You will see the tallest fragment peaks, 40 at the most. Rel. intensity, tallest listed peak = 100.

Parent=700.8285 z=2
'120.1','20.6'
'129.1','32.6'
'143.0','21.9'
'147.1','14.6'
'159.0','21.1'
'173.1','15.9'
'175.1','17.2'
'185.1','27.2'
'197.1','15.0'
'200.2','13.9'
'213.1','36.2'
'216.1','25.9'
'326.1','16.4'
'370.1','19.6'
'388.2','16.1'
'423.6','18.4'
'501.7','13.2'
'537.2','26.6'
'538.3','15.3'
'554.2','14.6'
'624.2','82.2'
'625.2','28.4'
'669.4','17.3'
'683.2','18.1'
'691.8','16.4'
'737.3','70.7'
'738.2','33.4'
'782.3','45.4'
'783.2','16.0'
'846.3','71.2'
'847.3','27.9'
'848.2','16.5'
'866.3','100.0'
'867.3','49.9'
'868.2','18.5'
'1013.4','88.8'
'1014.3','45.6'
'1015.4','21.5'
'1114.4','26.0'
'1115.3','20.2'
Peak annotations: y1 = 175.1 | y4 = 537.2 | y5 = 624.2 | y6 = 737.3 | y7 = 866.3 | y8 = 1013.4 | y9 = 1114.4 | b2 = 173.1 | b4 = 388.2 | b4-H2O = 370.1 | b8-H2O = 846.3 | parent-H2O 2+ = 691.8 | Imm-F = 120.1 | y5 13C = 625.2 | y6 13C = 738.2 | y7 13C = 867.3 | y8 13C = 1014.3 | y9 13C = 1115.3
Putative peptide: ATNTFEISTC(+57.02)TR, probability 99%
Formula: C57H93N17O22S
Precursor error: +1.6 ppm
Share of listed intensity explained: 62%
Bonds covered: 8 of 11
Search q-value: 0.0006
Neutral mass: 1399.642 Da

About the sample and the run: Biological source: Exaiptasia diaphana. The study asks how the identity of the dinoflagellate symbiont (native Breviolum minutum versus non-native Symbiodinium microadriaticum or Durusdinium trenchii) shapes the host proteome and metabolome response of the anemone Aiptasia to heat stress. Inoculated anemones were kept at control temperature or ramped to 32 °C, with 5 replicate jars per symbiont and temperature, and the host fraction was analysed. Sample conditions: material: host tissue fraction (symbionts removed). The protein sample was treated with trypsin for digestion. MS/MS on Orbitrap Fusion Lumos, fragmentation by HCD. Fragment masses are of low resolution, good to about 0.5 m/z.